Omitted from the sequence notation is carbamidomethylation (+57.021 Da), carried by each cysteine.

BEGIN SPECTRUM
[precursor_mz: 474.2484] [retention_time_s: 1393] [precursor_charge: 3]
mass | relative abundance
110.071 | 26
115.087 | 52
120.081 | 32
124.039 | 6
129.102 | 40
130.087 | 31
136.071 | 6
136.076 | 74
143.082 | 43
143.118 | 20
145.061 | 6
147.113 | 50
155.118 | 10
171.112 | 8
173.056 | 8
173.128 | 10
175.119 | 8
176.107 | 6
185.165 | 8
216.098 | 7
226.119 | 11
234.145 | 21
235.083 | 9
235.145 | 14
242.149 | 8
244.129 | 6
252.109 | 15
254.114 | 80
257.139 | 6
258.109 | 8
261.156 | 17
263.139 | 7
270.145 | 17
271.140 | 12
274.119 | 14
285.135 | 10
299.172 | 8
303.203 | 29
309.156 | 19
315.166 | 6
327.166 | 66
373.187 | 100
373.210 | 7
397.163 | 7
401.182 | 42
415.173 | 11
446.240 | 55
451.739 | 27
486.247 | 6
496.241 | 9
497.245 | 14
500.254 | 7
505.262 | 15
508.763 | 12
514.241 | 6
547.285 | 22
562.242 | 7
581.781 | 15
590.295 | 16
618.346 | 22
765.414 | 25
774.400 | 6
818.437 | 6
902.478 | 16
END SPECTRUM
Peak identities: 147.11 is y1 +K | 303.20 is y3 +GV | 505.26 is y5 +SD | 618.35 is y6 +I | 765.41 is y7 +F | 902.48 is y8 +H | 451.74 is y8^2 | 508.76 is y9^2 +N | 590.30 is y10^2 +Y | 143.08 is b2 +AA | 242.15 is b3 +V | 129.10 is y1-18 | 130.09 is y1-17 | 244.13 is y5-18^2 | 500.25 is y9-17^2 | 581.78 is y10-17^2 | 115.09 is a2 | 415.17 is int YNH | 514.24 is int VYNH | 562.24 is int YNHF | 110.07 is imm. H | 120.08 is imm. F | 136.08 is imm. Y
Sequence: AAVYNHFISDGVK (probable)
PTMs: none
Molecular formula: C65H97N17O19
Error: +6.1 ppm
Matched intensity: 44%
Protein's organism: Bos taurus

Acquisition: The protease here was trypsin. The instrument used was Q Exactive.